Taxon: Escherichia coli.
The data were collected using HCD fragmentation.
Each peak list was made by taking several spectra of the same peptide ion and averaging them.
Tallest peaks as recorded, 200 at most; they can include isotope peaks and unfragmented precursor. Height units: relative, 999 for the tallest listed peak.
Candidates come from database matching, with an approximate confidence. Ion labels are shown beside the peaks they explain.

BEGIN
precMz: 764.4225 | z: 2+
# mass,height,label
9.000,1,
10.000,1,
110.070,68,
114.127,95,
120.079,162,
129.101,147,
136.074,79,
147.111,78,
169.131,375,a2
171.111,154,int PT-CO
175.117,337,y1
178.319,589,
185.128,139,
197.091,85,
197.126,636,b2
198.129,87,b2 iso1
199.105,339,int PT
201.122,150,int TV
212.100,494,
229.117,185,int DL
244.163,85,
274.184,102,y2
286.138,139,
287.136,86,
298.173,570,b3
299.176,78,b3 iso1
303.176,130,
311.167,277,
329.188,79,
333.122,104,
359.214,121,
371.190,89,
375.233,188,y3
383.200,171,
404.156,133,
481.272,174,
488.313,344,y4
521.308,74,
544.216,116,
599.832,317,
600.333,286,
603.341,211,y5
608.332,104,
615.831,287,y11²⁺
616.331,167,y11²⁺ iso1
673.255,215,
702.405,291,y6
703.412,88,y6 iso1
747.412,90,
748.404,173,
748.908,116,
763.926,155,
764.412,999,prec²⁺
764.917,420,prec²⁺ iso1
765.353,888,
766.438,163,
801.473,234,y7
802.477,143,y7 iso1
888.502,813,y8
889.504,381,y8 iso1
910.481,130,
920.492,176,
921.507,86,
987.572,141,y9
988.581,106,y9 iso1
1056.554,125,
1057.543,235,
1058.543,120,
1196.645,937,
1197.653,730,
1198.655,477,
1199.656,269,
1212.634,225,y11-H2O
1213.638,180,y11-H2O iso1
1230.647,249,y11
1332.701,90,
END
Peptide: VPTP(diox)NVSVVDLTVR [confident]
Mods: dioxidation on P4
Calculated monoisotopic mass: 1526.8304 Da
Explained intensity: 47%
Protein match: Glyceraldehyde-3-phosphate dehydrogenase A (gapA, P0A9B2)
Protein positions: 233-246
Protein's organism: Escherichia coli
Residues the ladder does not order: V1-P2, P4-N5